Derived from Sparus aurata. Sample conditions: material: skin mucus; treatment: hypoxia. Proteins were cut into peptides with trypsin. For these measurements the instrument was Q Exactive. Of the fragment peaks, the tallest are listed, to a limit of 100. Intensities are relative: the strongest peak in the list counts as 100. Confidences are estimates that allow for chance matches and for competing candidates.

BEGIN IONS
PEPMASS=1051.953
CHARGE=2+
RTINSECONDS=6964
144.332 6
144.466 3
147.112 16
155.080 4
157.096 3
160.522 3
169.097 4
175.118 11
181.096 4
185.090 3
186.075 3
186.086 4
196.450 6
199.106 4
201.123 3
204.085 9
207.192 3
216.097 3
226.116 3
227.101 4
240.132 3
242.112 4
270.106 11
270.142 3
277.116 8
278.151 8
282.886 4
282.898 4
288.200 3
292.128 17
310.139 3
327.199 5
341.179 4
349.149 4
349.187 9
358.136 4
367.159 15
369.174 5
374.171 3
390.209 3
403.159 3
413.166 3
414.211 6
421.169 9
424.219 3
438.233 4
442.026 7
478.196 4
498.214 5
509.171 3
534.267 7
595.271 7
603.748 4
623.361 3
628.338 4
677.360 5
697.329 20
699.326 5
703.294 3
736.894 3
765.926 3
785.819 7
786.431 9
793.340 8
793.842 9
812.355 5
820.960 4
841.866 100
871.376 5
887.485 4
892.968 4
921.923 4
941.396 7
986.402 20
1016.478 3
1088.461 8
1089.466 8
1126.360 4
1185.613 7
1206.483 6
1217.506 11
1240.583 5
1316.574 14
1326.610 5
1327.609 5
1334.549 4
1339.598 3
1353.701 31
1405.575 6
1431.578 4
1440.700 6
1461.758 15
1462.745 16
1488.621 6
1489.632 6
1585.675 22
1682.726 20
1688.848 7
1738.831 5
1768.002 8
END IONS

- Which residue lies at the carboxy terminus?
  K, that is, lysine.

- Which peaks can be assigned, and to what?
  147.112 (y1); 278.151 (y2); 349.187 (y3); 534.267 (y5); 697.329 (y6); 812.355 (y7); 941.396 (y8); 1088.461 (y9); 1217.506 (y10); 1316.574 (y11); 1488.621 (y13); 1585.675 (y14); 793.340 (y14++); 1682.726 (y15); 841.866 (y15++); 292.128 (b3); 421.169 (b4); 403.159 (b4-H2O); 270.106 (PGD internal); 349.149 (YGQ internal); 367.159 (PPGD internal); 369.174 (PGDV internal); 374.171 (FEP internal); 498.214 (PGDVE internal); 595.271 (PPGDVE internal); 793.842 (y14++ isotope); 1089.466 (y9 isotope); 1489.632 (y13 isotope)

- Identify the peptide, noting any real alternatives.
  SGFEPPGDVEFEDYGQAMK (confidence 0.99)

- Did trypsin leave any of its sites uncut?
  No site was missed.

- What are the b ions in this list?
  b3 and b4.

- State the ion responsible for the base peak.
  The ion observed at m/z 841.866 is y15++. It represents the last 15 residues (PPGDVEFEDYGQAMK), charge 2+.

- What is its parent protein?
  Formin binding protein 1 (FNBP1, A0A671X6J2), residues 298 to 316.